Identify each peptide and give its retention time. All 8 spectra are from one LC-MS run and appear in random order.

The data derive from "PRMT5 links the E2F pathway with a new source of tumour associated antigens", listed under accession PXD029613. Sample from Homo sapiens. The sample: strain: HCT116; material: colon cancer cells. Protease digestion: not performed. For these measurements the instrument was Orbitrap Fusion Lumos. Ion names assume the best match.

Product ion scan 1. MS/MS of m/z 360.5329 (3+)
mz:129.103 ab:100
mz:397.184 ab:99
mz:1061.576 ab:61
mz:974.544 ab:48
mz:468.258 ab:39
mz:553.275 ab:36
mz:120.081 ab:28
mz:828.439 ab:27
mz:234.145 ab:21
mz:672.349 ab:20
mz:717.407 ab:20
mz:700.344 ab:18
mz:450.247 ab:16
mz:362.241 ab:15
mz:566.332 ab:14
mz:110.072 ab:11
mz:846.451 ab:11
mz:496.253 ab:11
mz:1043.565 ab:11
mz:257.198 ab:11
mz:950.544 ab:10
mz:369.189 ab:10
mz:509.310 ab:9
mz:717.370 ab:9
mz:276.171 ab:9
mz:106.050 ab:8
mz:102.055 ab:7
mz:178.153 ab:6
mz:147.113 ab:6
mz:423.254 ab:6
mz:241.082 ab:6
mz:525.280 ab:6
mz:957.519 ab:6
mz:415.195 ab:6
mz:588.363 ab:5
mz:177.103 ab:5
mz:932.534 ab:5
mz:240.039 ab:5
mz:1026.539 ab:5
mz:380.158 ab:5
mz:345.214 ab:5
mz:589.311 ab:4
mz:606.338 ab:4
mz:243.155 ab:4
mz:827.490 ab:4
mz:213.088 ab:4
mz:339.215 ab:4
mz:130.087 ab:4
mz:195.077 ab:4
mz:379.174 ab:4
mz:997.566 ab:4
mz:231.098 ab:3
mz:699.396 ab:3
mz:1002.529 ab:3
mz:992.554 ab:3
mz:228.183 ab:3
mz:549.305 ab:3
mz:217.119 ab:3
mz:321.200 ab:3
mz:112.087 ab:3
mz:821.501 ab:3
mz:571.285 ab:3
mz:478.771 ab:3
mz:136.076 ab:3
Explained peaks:
  106.050 y1 +S
  234.145 y2 +K
  362.241 y3 +K
  509.310 y4 +F
  566.332 y5 +G
  821.501 y7 +RV
  950.544 y8 +E
  415.195 b3 +EER
  571.285 b5 +VG
  846.451 b7 +FK
  974.544 b8 +K
  217.119 y2-NH3
  345.214 y3-NH3
  549.305 y5-NH3
  932.534 y8-H2O
  241.082 b2-H2O
  397.184 b3-H2O
  496.253 b4-H2O
  553.275 b5-H2O
  700.344 b6-H2O
  828.439 b7-H2O
  957.519 b8-NH3
  478.771 b8-H2O++
  102.055 a1
  231.098 a2
  257.198 internal KK
  276.171 internal FK
  112.087 R-NH3 immonium
  120.081 F immonium
Suggested sequence: EERVGFKKS
Reliability: 99%
Also possible: n/a
RT (min): 24.1

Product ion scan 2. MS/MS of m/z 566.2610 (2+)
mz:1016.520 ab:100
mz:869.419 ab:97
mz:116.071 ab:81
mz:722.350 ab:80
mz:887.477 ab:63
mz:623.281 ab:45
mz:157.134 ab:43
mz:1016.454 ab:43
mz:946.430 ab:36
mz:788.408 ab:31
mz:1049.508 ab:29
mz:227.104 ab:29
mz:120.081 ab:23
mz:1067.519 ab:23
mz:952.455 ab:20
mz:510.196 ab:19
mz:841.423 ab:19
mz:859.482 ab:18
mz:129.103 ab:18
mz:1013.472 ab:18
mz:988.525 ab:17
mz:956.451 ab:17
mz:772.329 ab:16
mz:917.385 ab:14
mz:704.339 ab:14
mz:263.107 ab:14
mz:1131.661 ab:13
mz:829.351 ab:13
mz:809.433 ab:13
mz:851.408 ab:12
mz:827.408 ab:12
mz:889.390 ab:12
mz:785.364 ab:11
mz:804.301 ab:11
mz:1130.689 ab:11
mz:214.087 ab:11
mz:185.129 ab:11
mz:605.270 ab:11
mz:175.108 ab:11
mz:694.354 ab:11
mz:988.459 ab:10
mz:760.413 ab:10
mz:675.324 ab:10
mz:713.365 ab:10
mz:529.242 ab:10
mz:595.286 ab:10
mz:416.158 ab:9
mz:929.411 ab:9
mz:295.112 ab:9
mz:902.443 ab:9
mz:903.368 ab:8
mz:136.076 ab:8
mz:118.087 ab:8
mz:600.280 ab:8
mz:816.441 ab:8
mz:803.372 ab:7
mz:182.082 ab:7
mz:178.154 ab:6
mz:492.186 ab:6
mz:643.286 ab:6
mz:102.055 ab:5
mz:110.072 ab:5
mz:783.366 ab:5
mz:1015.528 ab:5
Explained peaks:
  116.071 y1 +P
  263.107 y2 +M[Oxidation]
  510.196 b4
  623.281 b5 +I
  722.350 b6 +V
  869.419 b7 +F
  1016.454 b8 +M[Oxidation]
  809.433 y7-CH4SO
  492.186 b4-H2O
  605.270 b5-H2O
  704.339 b6-H2O
  851.408 b7-H2O
  952.455 b8-CH4SO
  102.055 a1
  595.286 a5
  694.354 a6
  841.423 a7
  988.459 a8
  110.072 H immonium
  120.081 F immonium
Suggested sequence: EEHNIVFM[Oxidation]P
Reliability: 99%
Also possible: n/a
RT (min): 54.7

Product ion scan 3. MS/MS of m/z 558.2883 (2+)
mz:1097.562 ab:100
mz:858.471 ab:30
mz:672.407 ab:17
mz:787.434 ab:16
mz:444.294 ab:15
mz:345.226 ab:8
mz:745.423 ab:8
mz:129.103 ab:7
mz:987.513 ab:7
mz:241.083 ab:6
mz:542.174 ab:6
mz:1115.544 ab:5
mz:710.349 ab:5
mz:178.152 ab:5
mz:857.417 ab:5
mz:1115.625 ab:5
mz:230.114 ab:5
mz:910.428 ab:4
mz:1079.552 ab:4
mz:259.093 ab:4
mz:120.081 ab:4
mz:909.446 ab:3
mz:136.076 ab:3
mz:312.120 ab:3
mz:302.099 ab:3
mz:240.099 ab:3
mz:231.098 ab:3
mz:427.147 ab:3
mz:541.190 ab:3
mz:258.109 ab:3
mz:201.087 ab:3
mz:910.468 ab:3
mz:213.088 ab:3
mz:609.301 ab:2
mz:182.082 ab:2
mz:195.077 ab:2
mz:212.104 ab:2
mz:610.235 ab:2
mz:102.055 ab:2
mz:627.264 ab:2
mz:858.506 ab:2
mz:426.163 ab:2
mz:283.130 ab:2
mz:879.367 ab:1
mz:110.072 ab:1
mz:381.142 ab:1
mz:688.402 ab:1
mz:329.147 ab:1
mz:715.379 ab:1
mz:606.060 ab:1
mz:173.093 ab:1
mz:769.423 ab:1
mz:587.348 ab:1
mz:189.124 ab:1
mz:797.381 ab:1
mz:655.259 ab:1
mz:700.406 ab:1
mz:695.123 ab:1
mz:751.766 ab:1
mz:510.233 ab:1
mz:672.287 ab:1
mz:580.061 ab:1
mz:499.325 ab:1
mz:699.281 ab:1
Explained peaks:
  189.124 y2 +VA
  345.226 y3 +R
  444.294 y4 +V
  672.407 y6 +DI
  787.434 y7 +D
  858.471 y8 +A
  987.513 y9 +E
  258.109 b2 +QE
  329.147 b3 +A
  672.287 b6 +DDI
  769.423 y7-H2O
  240.099 b2-H2O
  241.083 b2-NH3
  312.120 b3-NH3
  426.163 b4-H2O
  427.147 b4-NH3
  541.190 b5-H2O
  542.174 b5-NH3
  655.259 b6-NH3
  909.446 b8-H2O
  910.428 b8-NH3
  230.114 a2
  173.093 internal EA-CO
  201.087 internal EA
  302.099 internal ADD
  102.055 E immonium
Suggested sequence: QEADDIVRVA
Reliability: 99%
Also possible: n/a
RT (min): 50.6

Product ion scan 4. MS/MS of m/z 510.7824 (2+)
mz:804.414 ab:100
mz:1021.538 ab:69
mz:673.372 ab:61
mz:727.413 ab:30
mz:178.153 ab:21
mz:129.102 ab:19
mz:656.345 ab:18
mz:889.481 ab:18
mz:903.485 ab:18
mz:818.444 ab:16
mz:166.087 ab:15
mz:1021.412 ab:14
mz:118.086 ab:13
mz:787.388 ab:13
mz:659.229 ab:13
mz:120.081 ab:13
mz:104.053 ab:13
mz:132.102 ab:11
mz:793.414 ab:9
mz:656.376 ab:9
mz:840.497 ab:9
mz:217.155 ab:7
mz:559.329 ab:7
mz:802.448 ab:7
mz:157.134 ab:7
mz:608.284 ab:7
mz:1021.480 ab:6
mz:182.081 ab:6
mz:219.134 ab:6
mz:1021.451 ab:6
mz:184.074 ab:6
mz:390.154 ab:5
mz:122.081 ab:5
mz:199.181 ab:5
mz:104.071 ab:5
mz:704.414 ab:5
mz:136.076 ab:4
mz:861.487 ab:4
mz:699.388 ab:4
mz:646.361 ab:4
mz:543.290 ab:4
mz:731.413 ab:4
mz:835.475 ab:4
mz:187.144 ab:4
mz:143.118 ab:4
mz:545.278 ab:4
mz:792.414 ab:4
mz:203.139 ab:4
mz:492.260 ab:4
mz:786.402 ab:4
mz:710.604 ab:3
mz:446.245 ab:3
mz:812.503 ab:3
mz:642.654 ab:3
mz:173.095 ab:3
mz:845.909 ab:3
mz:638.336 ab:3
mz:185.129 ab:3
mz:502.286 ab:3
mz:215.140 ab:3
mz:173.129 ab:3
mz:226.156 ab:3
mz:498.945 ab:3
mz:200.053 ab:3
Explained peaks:
  118.086 y1 +V
  217.155 y2 +V
  446.245 b4
  559.329 b5 +L
  673.372 b6 +N
  804.414 b7 +M
  903.485 b8 +V
  656.345 b6-NH3
  786.402 b7-H2O
  787.388 b7-NH3
  104.053 M immonium
Suggested sequence: KMSVLNMVV
Reliability: 99%
Also possible: n/a
RT (min): 68.9

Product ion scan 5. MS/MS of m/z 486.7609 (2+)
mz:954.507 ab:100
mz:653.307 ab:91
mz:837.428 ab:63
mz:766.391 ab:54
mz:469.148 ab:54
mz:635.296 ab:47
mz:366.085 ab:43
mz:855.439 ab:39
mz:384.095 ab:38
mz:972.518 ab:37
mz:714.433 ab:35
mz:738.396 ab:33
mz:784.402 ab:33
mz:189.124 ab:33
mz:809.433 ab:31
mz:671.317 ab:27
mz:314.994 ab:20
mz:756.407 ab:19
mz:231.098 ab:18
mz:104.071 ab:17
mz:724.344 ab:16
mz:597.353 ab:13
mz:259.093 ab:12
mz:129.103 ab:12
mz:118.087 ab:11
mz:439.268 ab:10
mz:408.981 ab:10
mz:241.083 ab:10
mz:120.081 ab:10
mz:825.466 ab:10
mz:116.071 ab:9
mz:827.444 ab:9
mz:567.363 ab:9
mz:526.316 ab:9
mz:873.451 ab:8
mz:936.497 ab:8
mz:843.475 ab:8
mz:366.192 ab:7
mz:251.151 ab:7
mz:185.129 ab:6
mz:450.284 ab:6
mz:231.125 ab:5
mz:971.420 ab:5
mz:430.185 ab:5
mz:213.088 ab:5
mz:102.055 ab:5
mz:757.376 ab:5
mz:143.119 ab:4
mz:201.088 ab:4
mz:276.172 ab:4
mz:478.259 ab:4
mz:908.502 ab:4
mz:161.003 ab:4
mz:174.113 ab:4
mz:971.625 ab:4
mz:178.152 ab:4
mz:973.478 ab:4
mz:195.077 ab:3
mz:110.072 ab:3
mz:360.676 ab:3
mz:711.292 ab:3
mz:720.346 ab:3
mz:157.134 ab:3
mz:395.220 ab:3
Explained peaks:
  118.087 y1 +V
  189.124 y2 +A
  439.268 y4 +HI
  567.363 y5 +K
  714.433 y6 +F
  843.475 y7 +E
  259.093 b2 +EE
  671.317 b5 +FKH
  784.402 b6 +I
  855.439 b7 +A
  825.466 y7-H2O
  241.083 b2-H2O
  653.307 b5-H2O
  766.391 b6-H2O
  837.428 b7-H2O
  102.055 a1
  231.098 a2
  756.407 a6
  827.444 a7
  972.518 precursor
  157.134 internal IA-CO
  185.129 internal IA
  251.151 internal HI
  276.172 internal FK
  450.284 internal KHIA
  526.316 internal FKHI
  110.072 H immonium
  120.081 F immonium
Suggested sequence: EEFKHIAV
Reliability: 99%
Also possible: n/a
RT (min): 39.8

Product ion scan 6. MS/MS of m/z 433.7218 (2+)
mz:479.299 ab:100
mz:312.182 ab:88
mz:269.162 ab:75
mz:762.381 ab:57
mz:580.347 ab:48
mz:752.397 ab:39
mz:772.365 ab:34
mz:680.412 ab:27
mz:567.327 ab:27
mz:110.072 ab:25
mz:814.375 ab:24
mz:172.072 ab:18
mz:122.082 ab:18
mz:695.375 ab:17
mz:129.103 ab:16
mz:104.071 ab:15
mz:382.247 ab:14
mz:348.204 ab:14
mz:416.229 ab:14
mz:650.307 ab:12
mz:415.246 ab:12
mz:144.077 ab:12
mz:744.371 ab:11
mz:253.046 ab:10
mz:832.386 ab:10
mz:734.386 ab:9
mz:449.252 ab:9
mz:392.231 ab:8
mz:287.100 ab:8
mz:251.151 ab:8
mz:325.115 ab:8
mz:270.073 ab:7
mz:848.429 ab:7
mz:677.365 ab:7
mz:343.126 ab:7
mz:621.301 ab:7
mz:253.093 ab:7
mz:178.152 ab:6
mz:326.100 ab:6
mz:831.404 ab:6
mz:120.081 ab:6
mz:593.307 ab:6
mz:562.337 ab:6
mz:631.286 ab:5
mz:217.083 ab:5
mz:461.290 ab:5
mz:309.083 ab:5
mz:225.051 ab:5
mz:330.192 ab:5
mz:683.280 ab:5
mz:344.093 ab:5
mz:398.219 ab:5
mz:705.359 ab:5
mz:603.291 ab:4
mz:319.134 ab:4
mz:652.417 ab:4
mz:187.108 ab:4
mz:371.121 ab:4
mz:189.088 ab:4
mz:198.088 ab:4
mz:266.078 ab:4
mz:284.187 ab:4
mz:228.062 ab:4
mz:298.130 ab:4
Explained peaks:
  269.162 y2 +HL
  382.247 y3 +L
  479.299 y4 +P
  580.347 y5 +T
  695.375 y6 +D
  752.397 y7 +G
  172.072 b2 +NG
  287.100 b3 +D
  251.151 y2-H2O
  461.290 y4-H2O
  562.337 y5-H2O
  677.365 y6-H2O
  734.386 y7-H2O
  270.073 b3-NH3
  371.121 b4-NH3
  144.077 a2
  189.088 internal DT-CO
  217.083 internal DT
  348.204 internal PLH
  449.252 internal TPLH
  110.072 H immonium
Suggested sequence: NGDTPLHL
Reliability: 99%
Also possible: n/a
RT (min): 49.9

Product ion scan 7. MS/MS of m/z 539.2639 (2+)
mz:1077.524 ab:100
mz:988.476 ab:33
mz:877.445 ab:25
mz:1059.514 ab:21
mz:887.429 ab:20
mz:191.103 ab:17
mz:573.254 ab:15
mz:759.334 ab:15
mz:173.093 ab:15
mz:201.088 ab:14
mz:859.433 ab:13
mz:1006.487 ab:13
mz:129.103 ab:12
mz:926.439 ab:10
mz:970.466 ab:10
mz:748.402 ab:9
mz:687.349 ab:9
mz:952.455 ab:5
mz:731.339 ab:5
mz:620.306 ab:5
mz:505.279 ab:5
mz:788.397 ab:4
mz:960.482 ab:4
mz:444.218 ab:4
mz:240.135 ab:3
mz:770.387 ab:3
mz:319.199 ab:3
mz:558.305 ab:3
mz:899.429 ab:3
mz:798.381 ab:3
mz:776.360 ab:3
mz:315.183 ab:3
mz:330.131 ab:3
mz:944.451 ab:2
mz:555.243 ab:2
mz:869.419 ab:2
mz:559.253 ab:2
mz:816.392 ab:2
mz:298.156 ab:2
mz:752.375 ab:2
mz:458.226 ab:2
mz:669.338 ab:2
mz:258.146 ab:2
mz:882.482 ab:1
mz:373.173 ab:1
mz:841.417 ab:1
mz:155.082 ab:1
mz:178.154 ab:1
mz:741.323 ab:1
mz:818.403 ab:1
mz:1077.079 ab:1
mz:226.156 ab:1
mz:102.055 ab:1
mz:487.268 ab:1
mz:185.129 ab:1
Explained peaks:
  191.103 y2 +TA
  319.199 y3 +K
  505.279 y4 +W
  620.306 y5 +D
  748.402 y6 +K
  877.445 y7 +E
  1006.487 y8 +E
  201.088 b2 +AE
  330.131 b3 +E
  458.226 b4 +K
  573.254 b5 +D
  759.334 b6 +W
  887.429 b7 +K
  444.218 b7++
  988.476 b8 +T
  487.268 y4-H2O
  859.433 y7-H2O
  555.243 b5-H2O
  741.323 b6-H2O
  869.419 b7-H2O
  970.466 b8-H2O
  173.093 a2
  731.339 a6
  960.482 a8
  1077.524 precursor
  240.135 internal EK-H2O
  258.146 internal EK
  315.183 internal WK
  373.173 internal EKD
  558.305 internal KDWK
  559.253 internal EKDW
  102.055 E immonium
Suggested sequence: AEEKDWKTA
Reliability: 99%
Also possible: n/a
RT (min): 27.4

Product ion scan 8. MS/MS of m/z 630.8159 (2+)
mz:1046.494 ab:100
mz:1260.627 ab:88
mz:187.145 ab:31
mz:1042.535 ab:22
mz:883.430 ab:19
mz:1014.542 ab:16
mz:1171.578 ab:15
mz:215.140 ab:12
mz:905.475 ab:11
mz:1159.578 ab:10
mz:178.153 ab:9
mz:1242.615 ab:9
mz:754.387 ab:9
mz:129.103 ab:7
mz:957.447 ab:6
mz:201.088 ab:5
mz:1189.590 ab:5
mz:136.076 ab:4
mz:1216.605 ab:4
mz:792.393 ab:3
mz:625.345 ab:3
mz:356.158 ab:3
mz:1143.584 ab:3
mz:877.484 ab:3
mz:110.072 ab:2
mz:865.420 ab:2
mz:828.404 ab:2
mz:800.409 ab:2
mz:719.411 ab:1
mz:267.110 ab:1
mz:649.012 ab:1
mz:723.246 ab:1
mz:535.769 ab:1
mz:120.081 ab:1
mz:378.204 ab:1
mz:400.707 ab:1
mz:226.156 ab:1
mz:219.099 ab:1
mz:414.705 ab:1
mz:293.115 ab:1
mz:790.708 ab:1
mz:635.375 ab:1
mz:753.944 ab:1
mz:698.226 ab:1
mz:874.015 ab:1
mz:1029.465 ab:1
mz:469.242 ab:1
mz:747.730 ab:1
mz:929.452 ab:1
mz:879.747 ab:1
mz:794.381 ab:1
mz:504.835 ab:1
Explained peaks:
  219.099 y2 +EA
  356.158 y3 +H
  469.242 y4 +L
  625.345 y5 +R
  754.387 y6 +E
  883.430 y7 +E
  1046.494 y8 +Y
  1159.578 y9 +L
  215.140 b2 +TL
  378.204 b3 +Y
  792.393 b6 +EER
  905.475 b7 +L
  1042.535 b8 +H
  1171.578 b9 +E
  201.088 y2-H2O
  865.420 y7-H2O
  1029.465 y8-NH3
  187.145 a2
  877.484 a7
  1014.542 a8
  1143.584 a9
  1260.627 precursor
  267.110 internal HE
  293.115 internal YE
  110.072 H immonium
  136.076 Y immonium
Suggested sequence: TLYEERLHEA
Reliability: 99%
Also possible: n/a
RT (min): 38.8